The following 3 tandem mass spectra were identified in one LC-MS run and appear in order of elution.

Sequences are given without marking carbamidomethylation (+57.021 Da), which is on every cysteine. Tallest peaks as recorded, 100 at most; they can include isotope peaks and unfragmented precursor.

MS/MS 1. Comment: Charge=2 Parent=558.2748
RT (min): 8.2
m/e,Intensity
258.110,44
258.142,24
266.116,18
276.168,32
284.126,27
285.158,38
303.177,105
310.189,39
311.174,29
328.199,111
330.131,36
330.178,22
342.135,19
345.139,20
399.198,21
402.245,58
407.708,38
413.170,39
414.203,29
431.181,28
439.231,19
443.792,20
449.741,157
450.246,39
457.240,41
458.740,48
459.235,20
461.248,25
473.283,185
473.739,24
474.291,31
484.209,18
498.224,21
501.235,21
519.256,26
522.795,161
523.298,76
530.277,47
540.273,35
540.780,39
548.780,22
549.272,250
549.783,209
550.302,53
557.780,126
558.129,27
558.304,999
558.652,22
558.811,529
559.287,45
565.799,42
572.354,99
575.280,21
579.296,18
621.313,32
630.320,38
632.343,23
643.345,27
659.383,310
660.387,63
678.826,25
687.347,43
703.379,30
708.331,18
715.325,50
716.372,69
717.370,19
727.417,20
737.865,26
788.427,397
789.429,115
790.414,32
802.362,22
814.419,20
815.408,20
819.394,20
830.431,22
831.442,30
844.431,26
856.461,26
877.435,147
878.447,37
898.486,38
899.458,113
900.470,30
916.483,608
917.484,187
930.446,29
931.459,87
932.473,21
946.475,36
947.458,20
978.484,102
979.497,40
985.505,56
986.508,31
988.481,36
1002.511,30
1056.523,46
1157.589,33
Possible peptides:
1. HTSSALGGETR: 0.90
Monoisotopic mass: 1114.5367 Da
Share of listed intensity explained: 10%
Peak labels: 276.168 (y(2)); 439.231 (y(9)++); 484.209 (b(5)); 501.235 (y(5)-H2O); 519.256 (y(5)); 549.272 (parent-H2O++); 579.296 (b(6)-H2O); 632.343 (y(6)); 703.379 (y(7)); 790.414 (y(8)); 877.435 (y(9)); 978.484 (y(10))

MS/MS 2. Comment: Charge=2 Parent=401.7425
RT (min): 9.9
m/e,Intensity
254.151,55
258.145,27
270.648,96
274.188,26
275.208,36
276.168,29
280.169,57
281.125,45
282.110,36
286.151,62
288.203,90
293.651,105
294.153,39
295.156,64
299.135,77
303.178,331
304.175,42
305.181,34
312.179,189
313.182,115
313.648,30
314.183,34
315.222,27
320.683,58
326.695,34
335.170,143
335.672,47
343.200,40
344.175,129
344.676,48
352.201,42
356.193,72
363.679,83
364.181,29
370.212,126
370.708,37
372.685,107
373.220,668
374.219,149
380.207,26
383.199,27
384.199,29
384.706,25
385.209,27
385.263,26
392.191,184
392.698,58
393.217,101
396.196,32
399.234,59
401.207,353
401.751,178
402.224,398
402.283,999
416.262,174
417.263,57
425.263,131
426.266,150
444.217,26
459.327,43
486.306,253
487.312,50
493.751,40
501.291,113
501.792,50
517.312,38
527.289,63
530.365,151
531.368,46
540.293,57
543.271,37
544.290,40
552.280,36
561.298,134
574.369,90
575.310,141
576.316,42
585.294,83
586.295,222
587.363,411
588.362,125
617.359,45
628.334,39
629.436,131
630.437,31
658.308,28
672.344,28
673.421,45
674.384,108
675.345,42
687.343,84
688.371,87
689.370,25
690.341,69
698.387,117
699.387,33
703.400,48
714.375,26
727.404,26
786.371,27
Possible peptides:
1. KVDLATR: 0.90
Monoisotopic mass: 801.4709 Da
Share of listed intensity explained: 4%
Peak labels: 276.168 (y(2)); 343.200 (b(3)); 575.310 (y(5)); 576.316 (y(5) iso1); 674.384 (y(6))

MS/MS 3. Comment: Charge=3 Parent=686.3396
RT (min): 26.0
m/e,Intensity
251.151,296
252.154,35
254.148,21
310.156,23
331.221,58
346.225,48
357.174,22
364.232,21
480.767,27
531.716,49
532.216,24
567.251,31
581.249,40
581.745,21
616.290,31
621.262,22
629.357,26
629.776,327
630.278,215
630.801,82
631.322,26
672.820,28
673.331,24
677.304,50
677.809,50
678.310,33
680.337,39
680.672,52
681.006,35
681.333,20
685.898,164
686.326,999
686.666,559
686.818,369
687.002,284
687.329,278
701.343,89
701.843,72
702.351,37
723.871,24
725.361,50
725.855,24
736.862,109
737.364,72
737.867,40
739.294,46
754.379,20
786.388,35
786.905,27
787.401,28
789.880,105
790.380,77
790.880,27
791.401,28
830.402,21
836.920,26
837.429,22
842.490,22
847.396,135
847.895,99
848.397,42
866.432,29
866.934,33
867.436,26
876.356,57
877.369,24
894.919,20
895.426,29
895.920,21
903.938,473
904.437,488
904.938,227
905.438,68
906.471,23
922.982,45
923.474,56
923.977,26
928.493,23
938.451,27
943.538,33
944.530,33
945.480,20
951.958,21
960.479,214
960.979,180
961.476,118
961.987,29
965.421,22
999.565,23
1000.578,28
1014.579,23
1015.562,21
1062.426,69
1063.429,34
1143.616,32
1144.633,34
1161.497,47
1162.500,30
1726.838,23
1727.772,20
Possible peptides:
1. HLLDESSWELSNISDRR: 0.90
Monoisotopic mass: 2055.9974 Da
Share of listed intensity explained: 35%
Peak labels: 251.151 (b(2)); 252.154 (b(2) iso1); 331.221 (y(2)); 346.225 (b(3)-H2O); 364.232 (b(3)); 480.767 (y(8)++); 673.331 (y(11)-NH3++); 680.337 (parent-H2O+++); 680.672 (parent-H2O+++ iso1); 681.006 (parent-H2O+++ iso2); 725.361 (y(12)++); 789.880 (y(13)++); 790.380 (y(13)++ iso1); 790.880 (y(13)++ iso2); 847.396 (y(14)++); 847.895 (y(14)++ iso1); 848.397 (y(14)++ iso2); 895.426 (y(15)-NH3++); 895.920 (y(15)-NH3++ iso1); 903.938 (y(15)++); 904.437 (y(15)++ iso1); 904.938 (y(15)++ iso2); 905.438 (y(15)++ iso3); 960.479 (y(16)++); 960.979 (y(16)++ iso1); 961.476 (y(16)++ iso2)

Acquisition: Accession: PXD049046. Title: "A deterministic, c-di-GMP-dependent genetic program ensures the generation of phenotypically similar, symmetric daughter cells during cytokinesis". Material from Myxococcus xanthus was analysed. Cells with biotin 100 µM and cephalexin 35 µg/ml for 4 h; RIPA lysis, streptavidin bead enrichment, on-bead trypsin digest, C18 desalting; nanoLC C18 40 min gradient, Orbitrap Exploris 480, data-dependent acquisition. The protease here was trypsin. The instrument was Orbitrap Exploris 480, and the fragmentation method was HCD.